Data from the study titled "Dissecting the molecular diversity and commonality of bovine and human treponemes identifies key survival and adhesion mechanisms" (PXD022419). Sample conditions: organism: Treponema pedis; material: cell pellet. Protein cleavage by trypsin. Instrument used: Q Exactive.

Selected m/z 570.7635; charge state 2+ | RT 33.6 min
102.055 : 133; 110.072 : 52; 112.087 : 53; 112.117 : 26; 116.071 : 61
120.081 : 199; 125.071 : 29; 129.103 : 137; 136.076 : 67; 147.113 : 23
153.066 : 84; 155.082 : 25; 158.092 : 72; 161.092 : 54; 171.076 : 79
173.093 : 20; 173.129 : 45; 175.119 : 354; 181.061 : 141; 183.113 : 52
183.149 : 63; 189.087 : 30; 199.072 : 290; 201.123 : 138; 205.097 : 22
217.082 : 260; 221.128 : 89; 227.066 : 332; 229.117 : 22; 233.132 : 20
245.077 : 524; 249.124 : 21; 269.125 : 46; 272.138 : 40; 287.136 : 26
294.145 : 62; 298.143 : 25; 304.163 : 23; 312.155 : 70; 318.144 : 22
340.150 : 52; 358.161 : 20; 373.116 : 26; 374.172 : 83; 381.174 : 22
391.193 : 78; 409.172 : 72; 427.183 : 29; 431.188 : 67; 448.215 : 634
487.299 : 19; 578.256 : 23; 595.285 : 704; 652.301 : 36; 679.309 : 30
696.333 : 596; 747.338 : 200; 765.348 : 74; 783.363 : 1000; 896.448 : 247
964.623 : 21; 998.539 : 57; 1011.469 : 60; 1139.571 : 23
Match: EDLSTFGSER (prob. 99%)
PTMs: none; Chemical formula: C47H73N13O20; Mass error: +2.6 ppm; Matched intensity: 77%
Ion assignments:
102.055 : 133 a1; 110.072 : 52 ?; 112.087 : 53 immonium R-NH3; 112.117 : 26 ?; 116.071 : 61 ?
120.081 : 199 immonium F; 125.071 : 29 ?; 129.103 : 137 ?; 136.076 : 67 ?; 147.113 : 23 ?
153.066 : 84 ?; 155.082 : 25 ?; 158.092 : 72 y1-NH3; 161.092 : 54 ST-CO internal; 171.076 : 79 ST-H2O internal
173.093 : 20 ?; 173.129 : 45 LS-CO internal; 175.119 : 354 y1; 181.061 : 141 ?; 183.113 : 52 LS-H2O internal
183.149 : 63 ?; 189.087 : 30 ST internal; 199.072 : 290 ?; 201.123 : 138 LS internal; 205.097 : 22 FG internal
217.082 : 260 a2; 221.128 : 89 TF-CO internal; 227.066 : 332 b2-H2O; 229.117 : 22 DL internal; 233.132 : 20 ?
245.077 : 524 b2; 249.124 : 21 TF internal; 269.125 : 46 ?; 272.138 : 40 ?; 287.136 : 26 y2-NH3
294.145 : 62 ?; 298.143 : 25 y5(2+); 304.163 : 23 y2; 312.155 : 70 ?; 318.144 : 22 ?
340.150 : 52 b3-H2O; 358.161 : 20 b3; 373.116 : 26 ?; 374.172 : 83 ?; 381.174 : 22 ?
391.193 : 78 y3; 409.172 : 72 ?; 427.183 : 29 b4-H2O; 431.188 : 67 y4-NH3; 448.215 : 634 y4
487.299 : 19 ?; 578.256 : 23 y5-NH3; 595.285 : 704 y5; 652.301 : 36 ?; 679.309 : 30 y6-NH3
696.333 : 596 y6; 747.338 : 200 ?; 765.348 : 74 y7-H2O; 783.363 : 1000 y7; 896.448 : 247 y8
964.623 : 21 ?; 998.539 : 57 ?; 1011.469 : 60 y9; 1139.571 : 23 ?